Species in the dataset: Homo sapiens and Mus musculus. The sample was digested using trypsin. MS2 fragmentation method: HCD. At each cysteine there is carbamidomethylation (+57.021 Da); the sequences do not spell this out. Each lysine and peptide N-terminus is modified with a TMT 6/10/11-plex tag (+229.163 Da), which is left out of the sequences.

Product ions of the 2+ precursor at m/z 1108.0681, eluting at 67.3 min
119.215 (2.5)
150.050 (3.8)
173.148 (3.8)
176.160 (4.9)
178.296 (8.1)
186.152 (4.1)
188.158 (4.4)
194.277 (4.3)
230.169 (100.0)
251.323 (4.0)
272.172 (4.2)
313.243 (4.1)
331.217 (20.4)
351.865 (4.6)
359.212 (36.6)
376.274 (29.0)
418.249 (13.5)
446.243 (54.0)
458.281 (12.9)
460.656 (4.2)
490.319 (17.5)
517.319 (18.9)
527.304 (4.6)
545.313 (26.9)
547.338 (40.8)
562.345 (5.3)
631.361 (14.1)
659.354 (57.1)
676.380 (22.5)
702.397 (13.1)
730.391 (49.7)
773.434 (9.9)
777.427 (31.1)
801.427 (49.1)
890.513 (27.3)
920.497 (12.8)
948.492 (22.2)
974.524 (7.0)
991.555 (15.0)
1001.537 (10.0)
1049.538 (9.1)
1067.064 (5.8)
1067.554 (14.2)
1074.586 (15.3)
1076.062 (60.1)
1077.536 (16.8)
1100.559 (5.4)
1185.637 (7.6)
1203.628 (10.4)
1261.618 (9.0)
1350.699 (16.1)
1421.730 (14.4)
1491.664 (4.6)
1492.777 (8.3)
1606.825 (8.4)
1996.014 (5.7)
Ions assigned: y1 +K at 376.274, y2 +N at 490.319, y3 +G at 547.338, y4 +E at 676.380, y5 +T at 777.427, y6 +L at 890.513, y7 +T at 991.555, b1 +E at 359.212, b2 +S at 446.243, b3 +V at 545.313, b4 +N at 659.354, b5 +A at 730.391, b6 +A at 801.427, b7 +F at 948.492, b8 +E at 1077.536, y7-NH3 at 974.524, y10-CH4SO at 1350.699, y12-CH4SO at 1492.777, y13-CH4SO at 1606.825, b3-H2O at 527.304, b10-CH4SO at 1261.618, a1 at 331.217, a2 at 418.249, a3 at 517.319, a4 at 631.361, a5 at 702.397, a6 at 773.434, a7 at 920.497, a8 at 1049.538, p-CH4SO++ at 1076.062, cleaved tag at 230.169
Candidate: ESVNAAFEM(+15.99)TLTEGNK
How sure: almost certain
Calculated monoisotopic mass: 2214.1244 Da | Precursor mass error: -1.2 ppm | Share of listed intensity explained: 83% | Backbone bonds with an ion: 15 of 15 | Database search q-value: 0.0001 | Organism: Mus musculus | Observed mass: 2214.122 Da